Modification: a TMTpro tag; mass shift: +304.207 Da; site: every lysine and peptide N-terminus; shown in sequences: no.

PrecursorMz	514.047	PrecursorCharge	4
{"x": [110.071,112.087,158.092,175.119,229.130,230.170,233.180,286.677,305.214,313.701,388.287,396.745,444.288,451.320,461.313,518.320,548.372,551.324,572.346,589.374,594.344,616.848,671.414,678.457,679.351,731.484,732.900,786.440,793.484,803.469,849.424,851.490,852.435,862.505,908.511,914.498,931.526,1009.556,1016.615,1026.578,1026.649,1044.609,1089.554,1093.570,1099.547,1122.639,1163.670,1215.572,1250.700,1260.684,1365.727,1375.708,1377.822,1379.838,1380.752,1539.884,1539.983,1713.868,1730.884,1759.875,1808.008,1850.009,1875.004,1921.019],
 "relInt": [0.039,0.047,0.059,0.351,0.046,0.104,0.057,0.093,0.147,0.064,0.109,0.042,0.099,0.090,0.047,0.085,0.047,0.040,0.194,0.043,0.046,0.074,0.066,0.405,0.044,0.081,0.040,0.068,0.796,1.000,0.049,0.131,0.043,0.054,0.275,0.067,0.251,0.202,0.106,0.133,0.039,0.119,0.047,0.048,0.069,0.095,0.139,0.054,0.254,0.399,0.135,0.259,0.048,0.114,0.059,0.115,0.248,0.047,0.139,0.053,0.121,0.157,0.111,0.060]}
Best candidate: RQVDQLTN[+0.9840]DKAR, almost certain, 99%
PTMs: deamidation on N8; Cleavages seen: 11 of 11; Order not shown by the fragments: none
Peak assignments: 112.087 immonium R-NH3 | 158.092 y1-NH3 | 175.119 y1 | 229.130 y2-NH3 | 286.677 b2-NH3(2+) | 305.214 whole tag | 461.313 b1 | 572.346 b2-NH3 | 589.374 b2 | 616.848 y8-H2O(2+) | 671.414 b3-NH3 | 678.457 y3 | 679.351 b9-H2O(2+) | 732.900 y10(2+) | 786.440 b4-NH3 | 793.484 y4 | 803.469 b4 | 908.511 y5 | 914.498 b5-NH3 | 931.526 b5 | 1009.556 y6 | 1016.615 a6 | 1044.609 b6 | 1122.639 y7 | 1250.700 y8 | 1260.684 b8 | 1365.727 y9 | 1375.708 b9 | 1808.008 b10

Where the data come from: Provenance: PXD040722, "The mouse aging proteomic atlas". Sample source (organism): Mus musculus. Experimental condition: strain: C57BL/6J; genotype: wild type; mixed in run: ages 6, 15, 24 and 30 months. The protease used was trypsin. MS instrument: Orbitrap Fusion Lumos.